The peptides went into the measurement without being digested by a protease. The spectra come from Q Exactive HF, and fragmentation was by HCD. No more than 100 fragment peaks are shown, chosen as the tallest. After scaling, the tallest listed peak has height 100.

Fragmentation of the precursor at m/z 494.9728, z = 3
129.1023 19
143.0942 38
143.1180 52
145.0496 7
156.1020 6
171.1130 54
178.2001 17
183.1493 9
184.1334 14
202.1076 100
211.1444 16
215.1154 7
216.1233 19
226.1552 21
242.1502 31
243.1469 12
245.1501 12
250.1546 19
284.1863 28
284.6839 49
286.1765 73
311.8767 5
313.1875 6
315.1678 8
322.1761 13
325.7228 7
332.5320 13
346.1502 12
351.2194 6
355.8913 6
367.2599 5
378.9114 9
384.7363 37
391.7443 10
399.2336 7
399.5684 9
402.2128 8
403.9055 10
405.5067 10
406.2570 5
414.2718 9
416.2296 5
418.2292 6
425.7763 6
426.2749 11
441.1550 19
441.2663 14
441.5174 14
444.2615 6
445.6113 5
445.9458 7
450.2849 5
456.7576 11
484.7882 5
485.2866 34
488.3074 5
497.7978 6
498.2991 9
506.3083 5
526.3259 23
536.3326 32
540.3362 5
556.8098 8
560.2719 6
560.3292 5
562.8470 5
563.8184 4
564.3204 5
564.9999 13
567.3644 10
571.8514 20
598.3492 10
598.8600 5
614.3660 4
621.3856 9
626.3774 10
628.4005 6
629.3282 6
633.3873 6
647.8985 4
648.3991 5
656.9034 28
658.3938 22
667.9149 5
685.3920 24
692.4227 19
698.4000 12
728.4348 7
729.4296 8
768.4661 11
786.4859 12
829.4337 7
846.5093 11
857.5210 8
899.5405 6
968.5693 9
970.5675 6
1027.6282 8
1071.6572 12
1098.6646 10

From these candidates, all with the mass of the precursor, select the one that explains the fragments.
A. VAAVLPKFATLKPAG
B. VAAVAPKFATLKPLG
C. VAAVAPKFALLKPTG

Option B, VAAVAPKFATLKPLG. b and y ions matched in the spectrum: 6 for A, 13 for B and 10 for C.

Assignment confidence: almost certain
What each peak is: 143.1180 a2; 171.1130 b2; 242.1502 b3; 286.1765 y3; 313.1875 int(AAVA); 414.2718 y4; 444.2615 int(APKF); 536.3326 y10(2+); 562.8470 y11-H2O(2+); 571.8514 y11(2+); 621.3856 y12(2+); 628.4005 y6; 647.8985 b13(2+); 648.3991 b13(2+) M+1; 656.9034 y13(2+); 658.3938 int(PKFATL); 692.4227 y14(2+); 846.5093 y8; 1071.6572 y10